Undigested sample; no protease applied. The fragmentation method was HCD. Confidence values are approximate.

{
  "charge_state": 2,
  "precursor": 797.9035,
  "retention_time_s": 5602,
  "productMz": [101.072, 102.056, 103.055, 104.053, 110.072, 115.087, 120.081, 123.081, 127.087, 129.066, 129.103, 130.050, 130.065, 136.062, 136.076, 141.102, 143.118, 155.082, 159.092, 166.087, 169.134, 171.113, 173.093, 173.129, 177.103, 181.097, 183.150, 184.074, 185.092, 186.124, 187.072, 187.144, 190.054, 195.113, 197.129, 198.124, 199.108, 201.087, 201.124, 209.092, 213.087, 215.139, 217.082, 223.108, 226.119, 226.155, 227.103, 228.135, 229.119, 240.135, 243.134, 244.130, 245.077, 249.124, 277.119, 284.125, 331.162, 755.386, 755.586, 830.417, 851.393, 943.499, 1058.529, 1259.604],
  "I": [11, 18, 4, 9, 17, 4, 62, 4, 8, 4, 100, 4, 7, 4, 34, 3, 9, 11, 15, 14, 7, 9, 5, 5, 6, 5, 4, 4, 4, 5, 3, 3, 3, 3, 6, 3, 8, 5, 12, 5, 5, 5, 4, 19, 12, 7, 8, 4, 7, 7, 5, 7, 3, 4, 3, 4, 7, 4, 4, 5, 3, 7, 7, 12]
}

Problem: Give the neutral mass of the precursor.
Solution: 1593.792 Da, which is the difference m/z − 1.00728 multiplied by 2.

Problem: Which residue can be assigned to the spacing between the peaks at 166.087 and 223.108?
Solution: It works out to 57.021, which fits glycine (G) (residue mass 57.021).

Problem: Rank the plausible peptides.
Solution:
- AESRLSWLDGSGLGF (confidence 99%)

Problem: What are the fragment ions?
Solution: 102.056 = imm E, 120.081 = imm F, 159.092 = imm W, 166.087 = y1, 173.093 = a2, 201.087 = b2, 223.108 = y2, 228.135 = internal-GLG, 830.417 = b7, 943.499 = b8, 1058.529 = b9, 1259.604 = b12

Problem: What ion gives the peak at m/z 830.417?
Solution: The ion at m/z 830.417 is b7, corresponding to the first 7 residues (AESRLSW), charge 1+.

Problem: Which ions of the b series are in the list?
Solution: b2, b7, b8, b9 and b12.